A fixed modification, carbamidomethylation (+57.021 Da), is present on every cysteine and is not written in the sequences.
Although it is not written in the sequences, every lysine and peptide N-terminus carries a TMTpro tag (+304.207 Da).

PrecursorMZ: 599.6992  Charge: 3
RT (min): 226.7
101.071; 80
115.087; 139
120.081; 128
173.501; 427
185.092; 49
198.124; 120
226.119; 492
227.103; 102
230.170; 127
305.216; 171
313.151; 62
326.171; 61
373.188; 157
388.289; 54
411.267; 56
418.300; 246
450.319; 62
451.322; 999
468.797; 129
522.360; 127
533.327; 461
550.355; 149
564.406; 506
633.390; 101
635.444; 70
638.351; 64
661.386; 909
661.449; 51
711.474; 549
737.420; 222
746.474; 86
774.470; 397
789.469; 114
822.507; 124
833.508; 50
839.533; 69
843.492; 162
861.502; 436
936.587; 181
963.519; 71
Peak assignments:
451.322 y1
564.406 y2
711.474 y3
839.533 y4
936.587 y5
468.797 y5 2+
418.300 b1
533.327 b2
661.386 b3
774.470 b4
861.502 b5
822.507 y4-NH3
843.492 b5-H2O
633.390 a3
746.474 a4
833.508 a5
185.092 internal SP
198.124 internal PQ-CO
226.119 internal PQ
313.151 internal SPQ
373.188 internal PQF
101.071 immonium Q
120.081 immonium F
305.216 intact tag
Sequence: LDQISPQFIK 99%
Modified residues: only the fixed ones
Elemental formula: C71[13C]14H139N15[15N]4O22
Mass error: +3.6 ppm
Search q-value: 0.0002
Taxon: Mus musculus
Precursor neutral mass: 1796.076 Da
Order taken from the database: none

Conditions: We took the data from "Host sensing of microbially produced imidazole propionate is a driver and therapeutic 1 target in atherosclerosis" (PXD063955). Taxonomy: Mus musculus. Enzymatic digestion was performed using trypsin. The instrument was Orbitrap Fusion, and the fragmentation method was HCD.